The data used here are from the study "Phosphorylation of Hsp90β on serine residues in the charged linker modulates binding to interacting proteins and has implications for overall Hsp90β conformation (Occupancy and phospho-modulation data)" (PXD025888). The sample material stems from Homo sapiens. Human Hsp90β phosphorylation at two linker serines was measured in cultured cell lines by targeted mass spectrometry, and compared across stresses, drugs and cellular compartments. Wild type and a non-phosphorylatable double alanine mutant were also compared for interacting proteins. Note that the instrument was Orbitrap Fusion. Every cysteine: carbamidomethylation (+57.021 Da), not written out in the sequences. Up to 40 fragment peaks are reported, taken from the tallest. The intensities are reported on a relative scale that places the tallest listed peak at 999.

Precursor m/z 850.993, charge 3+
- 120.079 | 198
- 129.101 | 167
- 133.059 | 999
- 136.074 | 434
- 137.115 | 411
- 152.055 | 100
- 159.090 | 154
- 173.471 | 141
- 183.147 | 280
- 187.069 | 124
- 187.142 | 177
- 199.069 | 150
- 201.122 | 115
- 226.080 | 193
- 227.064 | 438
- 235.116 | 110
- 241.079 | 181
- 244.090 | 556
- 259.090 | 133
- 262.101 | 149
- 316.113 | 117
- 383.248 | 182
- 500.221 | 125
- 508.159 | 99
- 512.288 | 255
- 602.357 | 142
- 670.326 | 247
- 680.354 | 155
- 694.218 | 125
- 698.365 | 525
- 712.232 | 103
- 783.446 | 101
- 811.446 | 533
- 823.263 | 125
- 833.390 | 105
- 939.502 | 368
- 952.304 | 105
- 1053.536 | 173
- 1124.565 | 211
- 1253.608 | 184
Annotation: 133.06 y(1) +N, 262.10 y(2) +E, 383.25 b(3) +K[Label:13C(6)15N(2)]FV, 512.29 b(4) +E, 698.37 b(5) +W, 811.45 b(6) +L, 939.50 b(7) +Q, 1053.54 b(8) +N, 1124.57 b(9) +A, 1253.61 b(10) +E, 244.09 y(2)-18, 680.35 b(5)-18, 783.45 a(6), 187.07 int(EG), 241.08 int(EE-18), 259.09 int(EE), 316.11 int(EGE), 120.08 imm. F, 159.09 imm. W
What it could be:
* K[Label:13C(6)15N(2)]FVEWLQNAEEES[Phospho]ES[Phospho]EGEEN: 0.99
Calculated mass: 2549.9604 Da
Bond coverage: 10 of 19
Protein match: eIF5-mimic protein 1 (BZW2, Q9Y6E2)
Location: 400-419
Precursor neutral mass: 2549.957 Da